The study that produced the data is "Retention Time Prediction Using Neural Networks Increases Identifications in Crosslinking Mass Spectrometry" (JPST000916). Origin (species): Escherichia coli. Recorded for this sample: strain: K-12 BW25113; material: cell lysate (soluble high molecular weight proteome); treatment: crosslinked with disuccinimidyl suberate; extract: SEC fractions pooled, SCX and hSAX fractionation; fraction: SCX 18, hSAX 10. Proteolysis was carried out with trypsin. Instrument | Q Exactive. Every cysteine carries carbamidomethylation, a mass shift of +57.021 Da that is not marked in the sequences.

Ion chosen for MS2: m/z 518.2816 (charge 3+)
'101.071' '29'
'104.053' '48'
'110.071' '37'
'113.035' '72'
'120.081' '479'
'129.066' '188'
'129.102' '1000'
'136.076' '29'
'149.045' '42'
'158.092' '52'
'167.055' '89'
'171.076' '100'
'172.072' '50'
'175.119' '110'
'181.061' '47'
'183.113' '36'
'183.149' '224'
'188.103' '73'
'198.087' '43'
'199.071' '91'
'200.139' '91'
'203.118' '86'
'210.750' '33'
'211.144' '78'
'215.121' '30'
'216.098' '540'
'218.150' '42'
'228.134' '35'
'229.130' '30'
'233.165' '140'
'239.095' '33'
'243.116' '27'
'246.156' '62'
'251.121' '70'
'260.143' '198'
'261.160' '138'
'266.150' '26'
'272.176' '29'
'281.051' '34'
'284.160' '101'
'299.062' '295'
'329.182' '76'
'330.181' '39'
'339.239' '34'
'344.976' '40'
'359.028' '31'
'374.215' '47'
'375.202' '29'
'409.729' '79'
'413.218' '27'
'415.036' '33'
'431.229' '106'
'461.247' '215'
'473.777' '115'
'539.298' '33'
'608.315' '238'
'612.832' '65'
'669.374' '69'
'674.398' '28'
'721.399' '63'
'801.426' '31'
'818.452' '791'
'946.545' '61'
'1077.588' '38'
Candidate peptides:
* TNLFMKPIFSQAR [0.99]
Calculated monoisotopic mass: 1551.8232 Da; Matched intensity: 61%; Bond coverage: 11 of 12; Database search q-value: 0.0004; Taxon: Escherichia coli; Measured neutral mass: 1551.823 Da; Residues the ladder does not order: T1-N2
Fragment matches:
'101.071' '29' "Q immonium"
'104.053' '48' "M immonium"
'110.071' '37' "unassigned"
'113.035' '72' "unassigned"
'120.081' '479' "F immonium"
'129.066' '188' "unassigned"
'129.102' '1000' "unassigned"
'136.076' '29' "unassigned"
'149.045' '42' "unassigned"
'158.092' '52' "y1-17"
'167.055' '89' "unassigned"
'171.076' '100' "unassigned"
'172.072' '50' "unassigned"
'175.119' '110' "y1"
'181.061' '47' "unassigned"
'183.113' '36' "unassigned"
'183.149' '224' "internal-PI-28"
'188.103' '73' "a2"
'198.087' '43' "b2-18"
'199.071' '91' "b2-17"
'200.139' '91' "internal-NL-28"
'203.118' '86' "unassigned"
'210.750' '33' "unassigned"
'211.144' '78' "internal-PI"
'215.121' '30' "unassigned"
'216.098' '540' "b2"
'218.150' '42' "unassigned"
'228.134' '35' "internal-NL"
'229.130' '30' "y2-17"
'233.165' '140' "internal-LF-28"
'239.095' '33' "unassigned"
'243.116' '27' "unassigned"
'246.156' '62' "y2"
'251.121' '70' "unassigned"
'260.143' '198' "internal-MK"
'261.160' '138' "internal-LF"
'266.150' '26' "unassigned"
'272.176' '29' "unassigned"
'281.051' '34' "unassigned"
'284.160' '101' "unassigned"
'299.062' '295' "unassigned"
'329.182' '76' "b3"
'330.181' '39' "unassigned"
'339.239' '34' "internal-KPI"
'344.976' '40' "unassigned"
'359.028' '31' "unassigned"
'374.215' '47' "y3"
'375.202' '29' "internal-NLF"
'409.729' '79' "y7^2"
'413.218' '27' "unassigned"
'415.036' '33' "unassigned"
'431.229' '106' "unassigned"
'461.247' '215' "y4"
'473.777' '115' "y8^2"
'539.298' '33' "y9^2"
'608.315' '238' "y5"
'612.832' '65' "y10^2"
'669.374' '69' "y11^2"
'674.398' '28' "unassigned"
'721.399' '63' "y6"
'801.426' '31' "y7-17"
'818.452' '791' "y7"
'946.545' '61' "y8"
'1077.588' '38' "y9"